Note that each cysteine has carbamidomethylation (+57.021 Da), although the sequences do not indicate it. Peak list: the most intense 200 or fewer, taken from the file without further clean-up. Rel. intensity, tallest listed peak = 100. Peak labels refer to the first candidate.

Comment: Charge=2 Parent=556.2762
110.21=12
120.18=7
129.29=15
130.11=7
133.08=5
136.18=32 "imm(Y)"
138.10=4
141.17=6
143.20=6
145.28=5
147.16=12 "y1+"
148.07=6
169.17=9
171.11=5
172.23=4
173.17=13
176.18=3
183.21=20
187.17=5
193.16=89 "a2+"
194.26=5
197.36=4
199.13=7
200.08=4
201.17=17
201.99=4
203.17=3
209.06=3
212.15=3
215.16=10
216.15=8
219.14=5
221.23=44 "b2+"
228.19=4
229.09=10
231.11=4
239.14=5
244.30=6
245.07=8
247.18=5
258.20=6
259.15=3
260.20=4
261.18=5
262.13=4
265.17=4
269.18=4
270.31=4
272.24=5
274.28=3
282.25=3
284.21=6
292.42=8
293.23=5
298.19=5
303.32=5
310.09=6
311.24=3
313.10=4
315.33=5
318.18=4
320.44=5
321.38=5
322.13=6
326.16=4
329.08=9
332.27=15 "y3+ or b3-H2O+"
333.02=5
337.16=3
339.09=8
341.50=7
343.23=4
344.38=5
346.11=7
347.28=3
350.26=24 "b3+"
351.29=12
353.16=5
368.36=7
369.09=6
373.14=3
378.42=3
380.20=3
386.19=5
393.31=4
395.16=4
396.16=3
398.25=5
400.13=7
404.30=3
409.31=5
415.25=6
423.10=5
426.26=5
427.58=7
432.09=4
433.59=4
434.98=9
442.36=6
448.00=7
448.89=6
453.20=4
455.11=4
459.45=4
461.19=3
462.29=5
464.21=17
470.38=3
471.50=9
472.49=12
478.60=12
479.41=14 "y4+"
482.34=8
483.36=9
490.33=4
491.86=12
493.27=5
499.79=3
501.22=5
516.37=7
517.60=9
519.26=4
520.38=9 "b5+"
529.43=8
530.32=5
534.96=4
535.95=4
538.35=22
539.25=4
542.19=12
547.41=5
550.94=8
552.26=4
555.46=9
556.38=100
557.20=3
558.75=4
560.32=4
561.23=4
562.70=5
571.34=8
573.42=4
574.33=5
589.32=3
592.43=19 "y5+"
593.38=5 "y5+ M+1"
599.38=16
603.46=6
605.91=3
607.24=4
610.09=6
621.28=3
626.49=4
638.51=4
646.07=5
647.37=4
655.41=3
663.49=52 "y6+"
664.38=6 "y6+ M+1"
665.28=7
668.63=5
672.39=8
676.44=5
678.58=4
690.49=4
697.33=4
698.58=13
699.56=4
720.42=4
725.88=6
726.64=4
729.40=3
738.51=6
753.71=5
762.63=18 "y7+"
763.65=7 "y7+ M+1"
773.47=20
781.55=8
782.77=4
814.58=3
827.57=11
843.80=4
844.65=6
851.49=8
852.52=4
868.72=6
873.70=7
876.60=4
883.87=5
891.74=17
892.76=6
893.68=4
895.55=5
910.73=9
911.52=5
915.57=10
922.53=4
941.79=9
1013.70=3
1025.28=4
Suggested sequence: GYEVALM[Oxidation]GQK (confidence 0.99)
Modified residues: oxidation on M7 | Error: -0.1 ppm | Matched intensity: 22% | Bond coverage: 6 of 9 | Source protein: UDP-N-acetylglucosamine--N-acetylmuramyl-(pentapeptide) pyrophosphoryl-undecaprenol N-acetylglucosamine transferase (murG, Q9RWP0) | Measured neutral mass: 1110.538 Da

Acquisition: The peptides come from proteins digested with trypsin. The experiment used HCD for fragmentation. Fragment masses are of low resolution, good to about 0.5 m/z.